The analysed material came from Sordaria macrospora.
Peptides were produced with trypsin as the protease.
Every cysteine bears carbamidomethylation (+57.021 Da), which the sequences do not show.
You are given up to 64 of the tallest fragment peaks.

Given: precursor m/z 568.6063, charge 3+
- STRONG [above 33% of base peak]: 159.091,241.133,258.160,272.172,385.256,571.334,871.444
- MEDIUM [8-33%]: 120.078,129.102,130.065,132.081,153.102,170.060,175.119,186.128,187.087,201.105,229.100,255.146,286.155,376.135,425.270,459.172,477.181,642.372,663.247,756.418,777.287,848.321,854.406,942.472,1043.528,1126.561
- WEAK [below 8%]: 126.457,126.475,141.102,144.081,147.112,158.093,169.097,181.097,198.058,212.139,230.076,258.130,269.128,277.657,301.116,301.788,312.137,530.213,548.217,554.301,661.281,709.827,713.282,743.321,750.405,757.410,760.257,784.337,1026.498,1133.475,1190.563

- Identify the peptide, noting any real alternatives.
  1. WVPMM[+15.9949]TADNAWLPR 90%
2. WVPM[+15.9949]MTADNAWLPR 5%
Positional isomers that this scan does not fully resolve.

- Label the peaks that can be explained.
  y1-NH3+ 158.093, Imm-W 159.091, y1+ 175.119, internal-PM-CO 201.105, internal-PM 229.100, internal-DN 230.076, y2-NH3+ 255.146, a2+ 258.160, y2+ 272.172, y4-NH3++ 277.657, b2+ 286.155, internal-ADN 301.116, internal-PMM[+15.9949] 376.135, y3+ 385.256, internal-PMM[+15.9949]T 477.181, internal-PMM[+15.9949]TA 548.217, y4+ 571.334, y5+ 642.372, b5+ 661.281, internal-PMM[+15.9949]TAD 663.247, y12++ 709.827, y6+ 756.418, y7+ 871.444, y8+ 942.472, y9-NH3+ 1026.498, y9+ 1043.528, y10-CH4SO+ 1126.561, b10+ 1133.475, y10+ 1190.563

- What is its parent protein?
  Elongation factor 3 (SMACR_03040, A0A8S8ZNZ7), residues 841 to 854.

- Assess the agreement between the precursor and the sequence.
  The calculated m/z comes out at 568.6059, for an error of +0.6 ppm.

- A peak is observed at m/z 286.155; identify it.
  m/z 286.155 represents b2+, namely the first 2 residues (WV), charge 1+.